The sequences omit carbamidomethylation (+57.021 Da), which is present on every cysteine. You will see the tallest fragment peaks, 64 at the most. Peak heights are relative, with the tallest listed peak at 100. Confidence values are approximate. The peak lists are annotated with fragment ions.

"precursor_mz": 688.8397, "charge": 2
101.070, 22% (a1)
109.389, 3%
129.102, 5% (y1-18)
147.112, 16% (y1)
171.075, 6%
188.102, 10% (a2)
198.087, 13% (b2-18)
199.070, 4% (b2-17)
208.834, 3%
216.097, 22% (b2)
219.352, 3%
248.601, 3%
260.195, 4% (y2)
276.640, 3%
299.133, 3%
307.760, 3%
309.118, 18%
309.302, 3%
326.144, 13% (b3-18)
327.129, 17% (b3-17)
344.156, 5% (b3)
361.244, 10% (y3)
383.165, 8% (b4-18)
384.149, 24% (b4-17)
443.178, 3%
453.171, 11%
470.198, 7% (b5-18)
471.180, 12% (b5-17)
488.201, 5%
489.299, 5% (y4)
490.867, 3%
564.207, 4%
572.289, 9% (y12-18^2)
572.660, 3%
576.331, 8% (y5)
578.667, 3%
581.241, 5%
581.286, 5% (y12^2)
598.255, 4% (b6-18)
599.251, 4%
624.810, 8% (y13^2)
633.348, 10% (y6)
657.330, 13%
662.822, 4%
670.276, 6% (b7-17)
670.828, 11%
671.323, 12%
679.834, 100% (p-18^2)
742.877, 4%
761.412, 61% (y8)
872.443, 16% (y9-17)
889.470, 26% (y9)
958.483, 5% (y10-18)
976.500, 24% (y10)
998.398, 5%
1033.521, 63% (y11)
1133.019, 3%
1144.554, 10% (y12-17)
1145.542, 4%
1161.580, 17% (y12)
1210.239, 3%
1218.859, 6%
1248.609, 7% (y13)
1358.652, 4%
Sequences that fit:
1. QSQGSQAGGSQTLK 99%
Modifications: none
Mass error: -3.1 ppm
Matched intensity: 78%
Bond coverage: 12 of 13
Organism: Homo sapiens
Measured neutral mass: 1375.665 Da
Stretches of unproven order: A7-G8

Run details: Organism: Homo sapiens. Peptides were fragmented with HCD.